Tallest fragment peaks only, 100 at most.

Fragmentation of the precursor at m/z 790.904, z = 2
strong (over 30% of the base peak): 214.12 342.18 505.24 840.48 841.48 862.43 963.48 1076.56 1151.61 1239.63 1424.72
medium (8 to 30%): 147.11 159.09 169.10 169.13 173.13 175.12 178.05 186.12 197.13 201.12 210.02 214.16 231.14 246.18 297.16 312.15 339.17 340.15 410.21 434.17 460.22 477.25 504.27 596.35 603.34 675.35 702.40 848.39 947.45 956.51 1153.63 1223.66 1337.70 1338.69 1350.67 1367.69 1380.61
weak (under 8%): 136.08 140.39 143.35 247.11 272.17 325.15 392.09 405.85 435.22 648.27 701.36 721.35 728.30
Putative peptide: [+57.0215]-VGQYLTC[+57.0215]VVEEVK
Estimated confidence: moderate
Not ruled out: none close
Measured neutral mass: 1579.793 Da
Identified fragments:
963.48: y8
1076.56: y9
1239.63: y10
342.18: b3
1424.72: y12
862.43: y7
214.12: b2
505.24: b4
504.27: y4
603.34: y5
702.40: y6
675.35: y11-H2O(2+)
1350.67: y11-NH3
1367.69: y11
186.12: a2
147.11: y1
460.22: internal TC[+57.0215]VV
246.18: y2
325.15: b3-NH3
701.36: b6-H2O
136.08: Imm-Y

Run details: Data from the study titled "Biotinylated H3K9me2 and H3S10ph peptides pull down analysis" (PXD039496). Sample organism: Mus musculus. Experimental condition: strain: EGFP-SSC cell line; material: spermatogonial stem cell lysate; treatment: H3S10ph peptide bait; time: 48 h differentiation co-culture; extract: biotin-streptavidin peptide pull-down, on-bead digest. Proteins were proteolysed with trypsin. The mass spectrometer used for acquisition was Orbitrap Fusion Lumos. The peak lists were processed by MaxQuant, which moves fragments of known charge to their 1+ m/z.